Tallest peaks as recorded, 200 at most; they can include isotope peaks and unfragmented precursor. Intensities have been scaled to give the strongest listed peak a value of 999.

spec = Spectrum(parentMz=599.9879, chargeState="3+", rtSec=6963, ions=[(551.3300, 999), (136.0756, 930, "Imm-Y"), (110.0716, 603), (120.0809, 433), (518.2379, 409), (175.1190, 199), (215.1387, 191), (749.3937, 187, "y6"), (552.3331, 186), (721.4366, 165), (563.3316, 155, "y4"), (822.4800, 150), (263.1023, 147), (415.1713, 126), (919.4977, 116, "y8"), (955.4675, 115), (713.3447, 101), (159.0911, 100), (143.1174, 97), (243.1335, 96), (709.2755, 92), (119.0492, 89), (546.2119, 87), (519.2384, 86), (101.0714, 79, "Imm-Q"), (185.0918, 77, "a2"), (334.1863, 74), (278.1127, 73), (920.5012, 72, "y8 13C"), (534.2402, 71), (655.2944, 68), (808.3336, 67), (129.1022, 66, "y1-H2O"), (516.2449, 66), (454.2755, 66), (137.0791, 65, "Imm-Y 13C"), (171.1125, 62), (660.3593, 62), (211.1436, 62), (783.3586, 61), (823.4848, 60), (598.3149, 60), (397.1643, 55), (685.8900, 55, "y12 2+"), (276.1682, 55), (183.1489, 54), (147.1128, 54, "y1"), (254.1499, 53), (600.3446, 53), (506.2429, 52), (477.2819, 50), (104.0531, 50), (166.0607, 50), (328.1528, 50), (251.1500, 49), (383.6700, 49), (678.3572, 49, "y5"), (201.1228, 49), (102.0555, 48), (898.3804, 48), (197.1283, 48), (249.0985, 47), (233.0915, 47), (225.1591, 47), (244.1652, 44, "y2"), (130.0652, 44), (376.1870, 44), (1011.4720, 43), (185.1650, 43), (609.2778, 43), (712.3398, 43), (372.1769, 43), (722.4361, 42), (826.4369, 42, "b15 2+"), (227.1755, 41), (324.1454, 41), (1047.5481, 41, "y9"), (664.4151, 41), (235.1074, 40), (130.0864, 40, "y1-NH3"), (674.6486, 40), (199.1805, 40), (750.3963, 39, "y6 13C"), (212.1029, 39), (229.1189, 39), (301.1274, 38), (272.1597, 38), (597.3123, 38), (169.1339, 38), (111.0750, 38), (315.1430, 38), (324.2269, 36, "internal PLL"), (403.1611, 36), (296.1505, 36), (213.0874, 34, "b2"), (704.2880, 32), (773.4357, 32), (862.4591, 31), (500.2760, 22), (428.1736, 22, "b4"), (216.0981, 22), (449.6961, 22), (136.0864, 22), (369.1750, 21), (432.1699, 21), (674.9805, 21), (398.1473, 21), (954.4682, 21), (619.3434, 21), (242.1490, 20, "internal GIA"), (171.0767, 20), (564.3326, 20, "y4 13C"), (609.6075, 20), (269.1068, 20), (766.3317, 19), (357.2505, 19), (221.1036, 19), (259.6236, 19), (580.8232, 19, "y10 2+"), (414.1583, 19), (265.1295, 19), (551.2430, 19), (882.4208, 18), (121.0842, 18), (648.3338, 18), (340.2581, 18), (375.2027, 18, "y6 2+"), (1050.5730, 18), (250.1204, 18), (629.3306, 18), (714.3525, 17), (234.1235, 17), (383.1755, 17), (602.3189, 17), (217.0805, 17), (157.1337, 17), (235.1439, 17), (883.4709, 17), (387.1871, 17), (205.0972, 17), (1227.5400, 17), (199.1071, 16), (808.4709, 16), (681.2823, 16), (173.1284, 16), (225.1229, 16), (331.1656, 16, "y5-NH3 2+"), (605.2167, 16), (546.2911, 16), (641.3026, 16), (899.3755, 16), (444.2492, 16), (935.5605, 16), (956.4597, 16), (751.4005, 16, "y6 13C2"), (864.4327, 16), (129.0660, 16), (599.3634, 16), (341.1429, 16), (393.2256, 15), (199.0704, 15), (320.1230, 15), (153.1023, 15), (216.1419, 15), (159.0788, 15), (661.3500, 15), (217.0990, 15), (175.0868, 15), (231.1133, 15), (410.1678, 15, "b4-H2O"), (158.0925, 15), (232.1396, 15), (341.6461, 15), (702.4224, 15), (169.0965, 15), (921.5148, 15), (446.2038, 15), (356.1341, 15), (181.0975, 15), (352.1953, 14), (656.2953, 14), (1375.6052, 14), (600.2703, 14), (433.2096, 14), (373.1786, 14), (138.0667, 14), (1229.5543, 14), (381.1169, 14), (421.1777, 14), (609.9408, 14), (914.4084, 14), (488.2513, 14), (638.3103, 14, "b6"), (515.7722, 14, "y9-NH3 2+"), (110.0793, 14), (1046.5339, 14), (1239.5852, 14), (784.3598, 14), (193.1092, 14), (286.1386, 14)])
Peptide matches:
#1 DPNTPLLQGIADYRPK | very strong, 99%
Mods: none | Formula: C80H128N22O25 | Matched intensity: 21% | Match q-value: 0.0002 | Source protein: Transcobalamin-2 (TCN2, P20062) | Residues: 400-415 | Species: Homo sapiens | Residues whose order the peaks leave open: D1-P2, N3-T4, P5-L6, G9-I10, Y13-R14
Apparently also in the isolation window: LEEIDGFFAR, charge 2, m/z 598.80; its peaks: y1 175.1190, b2 243.1335, b3 372.1769, y3 393.2256, y5 597.3123, y6 712.3398, y8 954.4682

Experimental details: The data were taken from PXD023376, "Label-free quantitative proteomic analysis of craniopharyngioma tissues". Sample from Homo sapiens. Sample conditions: material: tumor tissue; clinical group: adamantinomatous craniopharyngioma. The digest was prepared with trypsin. Setup: Q Exactive Plus, HCD.